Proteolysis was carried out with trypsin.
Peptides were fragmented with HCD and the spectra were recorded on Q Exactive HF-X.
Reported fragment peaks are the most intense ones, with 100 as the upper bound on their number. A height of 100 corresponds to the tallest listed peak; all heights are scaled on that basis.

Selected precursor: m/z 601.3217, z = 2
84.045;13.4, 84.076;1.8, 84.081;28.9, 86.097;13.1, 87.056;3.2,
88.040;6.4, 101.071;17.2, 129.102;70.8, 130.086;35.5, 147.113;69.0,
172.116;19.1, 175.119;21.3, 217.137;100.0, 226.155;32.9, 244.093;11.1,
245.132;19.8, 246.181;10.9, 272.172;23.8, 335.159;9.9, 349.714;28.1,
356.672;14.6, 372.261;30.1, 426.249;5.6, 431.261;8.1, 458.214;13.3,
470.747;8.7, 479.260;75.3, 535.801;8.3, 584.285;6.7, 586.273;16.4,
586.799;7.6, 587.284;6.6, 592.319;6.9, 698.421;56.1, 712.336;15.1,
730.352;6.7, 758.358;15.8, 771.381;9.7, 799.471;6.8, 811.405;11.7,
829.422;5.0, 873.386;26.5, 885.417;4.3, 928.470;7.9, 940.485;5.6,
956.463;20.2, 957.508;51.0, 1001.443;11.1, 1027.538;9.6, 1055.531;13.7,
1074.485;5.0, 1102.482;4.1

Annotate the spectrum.
147.113 → y1
246.181 → y2
431.261 → y4
957.508 → y9
479.260 → y9²⁺
535.801 → y10²⁺
245.132 → b2
771.381 → b7
885.417 → b8
956.463 → b9
1055.531 → b10
129.102 → y1-H2O
130.086 → y1-NH3
940.485 → y9-NH3
470.747 → y9-NH3²⁺
217.137 → a2
928.470 → a9
1027.538 → a10
592.319 → parent-H2O²⁺
84.081 → Imm-K-NH3
86.097 → Imm-L/I
87.056 → Imm-N
88.040 → Imm-D

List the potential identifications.
MLPGRTDNAVK (prob. 0.99)
Looks chimeric with: RWDQTADQTPGATPKK, charge 3, m/z 600.64; its peaks: y3 372.261, b3 458.214, b4 586.273, y7 698.421, b6 758.358, y8 799.471, b7 873.386, b8 1001.443